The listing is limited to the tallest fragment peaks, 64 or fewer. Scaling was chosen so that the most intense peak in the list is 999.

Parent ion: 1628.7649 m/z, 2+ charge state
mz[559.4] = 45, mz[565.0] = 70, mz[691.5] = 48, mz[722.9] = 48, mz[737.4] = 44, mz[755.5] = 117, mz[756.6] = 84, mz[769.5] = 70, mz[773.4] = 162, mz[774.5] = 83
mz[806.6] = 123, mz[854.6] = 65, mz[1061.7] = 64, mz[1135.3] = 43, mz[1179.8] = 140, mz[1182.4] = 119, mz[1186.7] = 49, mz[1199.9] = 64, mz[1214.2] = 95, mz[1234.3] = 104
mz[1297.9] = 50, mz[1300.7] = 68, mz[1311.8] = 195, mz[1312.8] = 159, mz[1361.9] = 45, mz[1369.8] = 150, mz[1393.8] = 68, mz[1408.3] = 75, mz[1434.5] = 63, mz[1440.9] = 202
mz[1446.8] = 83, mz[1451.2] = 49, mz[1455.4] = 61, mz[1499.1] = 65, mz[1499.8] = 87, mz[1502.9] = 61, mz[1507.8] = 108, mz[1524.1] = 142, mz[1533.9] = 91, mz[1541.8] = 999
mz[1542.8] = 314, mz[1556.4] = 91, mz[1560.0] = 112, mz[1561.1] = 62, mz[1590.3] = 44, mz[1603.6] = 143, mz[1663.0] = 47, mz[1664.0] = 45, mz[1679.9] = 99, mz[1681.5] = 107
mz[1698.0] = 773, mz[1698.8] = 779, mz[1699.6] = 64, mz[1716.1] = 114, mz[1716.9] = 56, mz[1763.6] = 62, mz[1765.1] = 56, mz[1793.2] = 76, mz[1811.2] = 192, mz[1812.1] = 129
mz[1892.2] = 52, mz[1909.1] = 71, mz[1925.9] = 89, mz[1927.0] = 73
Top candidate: EIFEGNTPLSENDIGVTEDQFDDAVNFLK
Match confidence: 0.90
Chemical formula: C143H214N34O53 | Calculated monoisotopic mass: 3255.5095 Da | Precursor mass error: +1.7 ppm | Explained intensity: 67% | Bonds covered: 11 of 28 | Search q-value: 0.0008 | From protein: Uncharacterized protein YjcQ (yjcQ, O31639) | Species: Bacillus subtilis | Measured neutral mass: 3255.515 Da | Order taken from the database: E1-I2, G5-N12, G15-V16, D19-D22, A24-K29
Fragment ions:
y6: 691.5
y7 +D: 806.6
y11: 1311.8
y12 +E: 1440.9
y13 +T: 1541.8
y15 +GV: 1698.0
y16 +I: 1811.2
y17 +D: 1925.9
y25^2: 1369.8
y26^2 +E: 1434.5
y27^2 +F: 1507.8
b13: 1446.8
b14 +I: 1560.0
b16 +GV: 1716.1
y10-17: 1179.8
y15-18: 1679.9
y16-18: 1793.2
y17-17: 1909.1
b7-18: 773.4
b11-18: 1199.9
y11+i: 1312.8
y13+i: 1542.8
b14+i: 1561.1
y15+i: 1698.8
b16+i: 1716.9
y16+i: 1812.1
y17+i: 1927.0

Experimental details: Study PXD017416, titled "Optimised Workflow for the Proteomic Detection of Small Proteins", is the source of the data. The sample comes from Bacillus subtilis subsp. subtilis str. 168. Experimental condition: strain: 168 trp+; material: cells (intracellular proteins); extract: Lys-C digest; method: LTQ Orbitrap Elite, CID. Fragment ions were generated by CID. Fragment m/z values are accurate only to about 0.5.